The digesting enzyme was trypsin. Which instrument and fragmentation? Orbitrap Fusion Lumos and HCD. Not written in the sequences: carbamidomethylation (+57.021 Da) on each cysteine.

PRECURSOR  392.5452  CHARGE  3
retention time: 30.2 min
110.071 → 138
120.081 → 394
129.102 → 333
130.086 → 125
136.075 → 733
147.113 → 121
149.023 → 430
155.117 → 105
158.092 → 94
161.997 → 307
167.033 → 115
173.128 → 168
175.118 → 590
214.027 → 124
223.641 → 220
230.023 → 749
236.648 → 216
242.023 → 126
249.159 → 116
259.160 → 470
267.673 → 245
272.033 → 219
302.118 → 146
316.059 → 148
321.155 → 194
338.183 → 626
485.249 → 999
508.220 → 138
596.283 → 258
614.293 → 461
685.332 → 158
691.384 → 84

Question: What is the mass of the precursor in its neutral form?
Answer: (m/z − 1.00728) × 3 = 1174.614 Da.

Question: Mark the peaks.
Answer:
* 175.12 = y_1 +R
* 338.18 = y_2 +Y
* 485.25 = y_3 +F
* 614.29 = y_4 +E
* 685.33 = y_5 +A
* 129.10 = b_2(2+) +KK
* 691.38 = b_6
* 158.09 = y_1-NH3
* 321.16 = y_2-NH3
* 596.28 = y_4-H2O
* 120.08 = imm F
* 136.08 = imm Y

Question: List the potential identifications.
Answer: KKAYAEFYR - 99%

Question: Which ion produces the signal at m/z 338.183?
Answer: For m/z 338.183, the assignment is y_2: the last 2 residues (YR), charge 1+.

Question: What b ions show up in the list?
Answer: b2 and b6.

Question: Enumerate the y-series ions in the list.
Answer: y1, y2, y3, y4 and y5.